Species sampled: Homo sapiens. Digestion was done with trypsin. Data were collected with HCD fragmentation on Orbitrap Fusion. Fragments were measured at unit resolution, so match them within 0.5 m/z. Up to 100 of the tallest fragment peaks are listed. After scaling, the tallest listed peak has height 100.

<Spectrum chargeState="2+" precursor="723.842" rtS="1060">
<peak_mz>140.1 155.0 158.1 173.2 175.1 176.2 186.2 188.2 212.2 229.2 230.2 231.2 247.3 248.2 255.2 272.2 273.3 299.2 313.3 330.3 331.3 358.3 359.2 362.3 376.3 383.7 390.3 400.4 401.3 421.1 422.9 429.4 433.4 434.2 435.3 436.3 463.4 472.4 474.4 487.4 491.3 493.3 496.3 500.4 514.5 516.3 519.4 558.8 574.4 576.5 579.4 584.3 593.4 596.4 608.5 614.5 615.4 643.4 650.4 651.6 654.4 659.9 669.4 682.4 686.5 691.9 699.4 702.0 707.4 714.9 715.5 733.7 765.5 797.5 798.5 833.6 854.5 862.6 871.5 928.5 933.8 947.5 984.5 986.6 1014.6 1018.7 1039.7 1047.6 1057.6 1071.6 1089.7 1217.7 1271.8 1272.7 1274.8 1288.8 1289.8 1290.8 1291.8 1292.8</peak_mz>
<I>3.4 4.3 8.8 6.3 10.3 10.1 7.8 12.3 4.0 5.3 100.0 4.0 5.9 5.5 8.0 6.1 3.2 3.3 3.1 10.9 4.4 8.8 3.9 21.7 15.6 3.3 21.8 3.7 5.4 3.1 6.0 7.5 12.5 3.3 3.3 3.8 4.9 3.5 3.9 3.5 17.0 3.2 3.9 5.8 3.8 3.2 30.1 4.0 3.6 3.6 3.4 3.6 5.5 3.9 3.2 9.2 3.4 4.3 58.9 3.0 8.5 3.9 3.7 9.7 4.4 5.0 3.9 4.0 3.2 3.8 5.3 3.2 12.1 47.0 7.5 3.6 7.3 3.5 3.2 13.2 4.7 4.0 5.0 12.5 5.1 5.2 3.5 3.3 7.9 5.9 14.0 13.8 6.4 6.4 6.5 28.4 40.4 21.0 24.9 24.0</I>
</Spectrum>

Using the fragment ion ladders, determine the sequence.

Precursor neutral mass is 1445.669 Da (m/z 723.842, charge state 2+).

Stepping through the y ions from the C-terminus, beginning from water plus a proton (19.018):
y1 376.3: +357.3 = K(+229.16)
y2 433.4: +57.1 = G
y3 593.4: +160.0 = C(+57.02)
y4 650.4: +57.0 = G
y5 765.5: +115.1 = D
y6 928.5: +163.0 = Y
y7 1057.6: +129.1 = E
Mass difference, last y ion to MH+: 389.1 = C(+57.02) with the terminal +229.16

b ladder as read from the N-terminus, with a proton (1.007) as the base:
b1 390.3: +389.3 = C(+57.02) with the terminal +229.16
b2 519.4: +129.1 = E
b3 682.4: +163.0 = Y
b4 797.5: +115.1 = D
b5 854.5: +57.0 = G
b6 1014.6: +160.1 = C(+57.02)
b7 1071.6: +57.0 = G
Taking water and the last b ion from MH+ leaves 357.1 = K(+229.16)

The peptide assignment is (tmt)-C(cam)EYDGC(cam)GK(tmt), for which the calculated mass is 1445.668 Da.

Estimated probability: 99%
Fragment ions:
ion	m/z
y1-H2O	358.3
a1	362.3
y1	376.3
b1	390.3
y2	433.4
y2 M+1	434.2
a2	491.3
b2	519.4
y3-NH3	576.5
y3	593.4
y4	650.4
y4 M+1	651.6
a3	654.4
b3	682.4
y5	765.5
b4	797.5
b4 M+1	798.5
b5	854.5
y6	928.5
b6	1014.6
y7	1057.6
b7	1071.6